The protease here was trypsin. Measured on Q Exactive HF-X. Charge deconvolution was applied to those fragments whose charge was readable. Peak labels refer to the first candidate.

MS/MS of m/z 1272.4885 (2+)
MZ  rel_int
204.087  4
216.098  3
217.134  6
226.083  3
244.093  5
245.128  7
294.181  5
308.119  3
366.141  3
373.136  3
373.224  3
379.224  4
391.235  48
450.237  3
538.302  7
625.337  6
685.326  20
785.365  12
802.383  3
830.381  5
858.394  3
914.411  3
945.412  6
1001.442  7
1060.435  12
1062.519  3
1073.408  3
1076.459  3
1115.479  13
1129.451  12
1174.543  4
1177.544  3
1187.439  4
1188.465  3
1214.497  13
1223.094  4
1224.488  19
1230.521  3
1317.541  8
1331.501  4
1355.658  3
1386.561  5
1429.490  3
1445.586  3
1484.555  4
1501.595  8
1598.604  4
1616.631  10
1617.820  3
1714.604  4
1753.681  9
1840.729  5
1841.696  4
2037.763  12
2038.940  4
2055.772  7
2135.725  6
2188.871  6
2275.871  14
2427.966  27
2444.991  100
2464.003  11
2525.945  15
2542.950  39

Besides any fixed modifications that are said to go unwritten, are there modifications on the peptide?
Yes, as follows: phosphorylation on S11 and carbamidomethylation on C17.

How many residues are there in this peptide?
Residue count: 22.

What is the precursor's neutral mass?
2542.962 Da, where the mass equals 2 times (m/z − 1.00728).

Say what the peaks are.
y2 +FK 294.181
y3 +P 391.235
y4 +F 538.302
y5 +S 625.337
y6 +C[Carbamidomethyl] 785.365
y7 +E 914.411
y8 +S 1001.442
y9 +N 1115.479
y10 +D 1230.521
y11 +S 1317.541
y12 +S[Phospho] 1484.555
y14 +DD 1714.604
y20^2 1187.439
b8 830.381
b9 +D 945.412
b10 +D 1060.435
b13 +S[Phospho]SD 1429.490
y3-H2O 373.224
y12-H3PO4 1386.561
y13-H3PO4 1501.595
y14-H3PO4 1616.631
y15-H3PO4 1753.681
y16-H3PO4 1840.729
y19-H3PO4 2188.871
y20-H3PO4 2275.871
b11-H3PO4 1129.451
b13-H3PO4 1331.501
b19-H3PO4 2055.772
b19-H2O 2135.725
a8 802.383
QS internal 216.098
FP-CO internal 217.134
FP internal 245.128

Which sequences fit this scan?
1. AVSGYQSHDDS[Phospho]SDNSEC[Carbamidomethyl]SFPFK [almost certain, 98%]

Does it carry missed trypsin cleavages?
There are none.

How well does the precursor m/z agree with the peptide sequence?
The m/z calculates to 1272.4865, so the error is +1.6 ppm.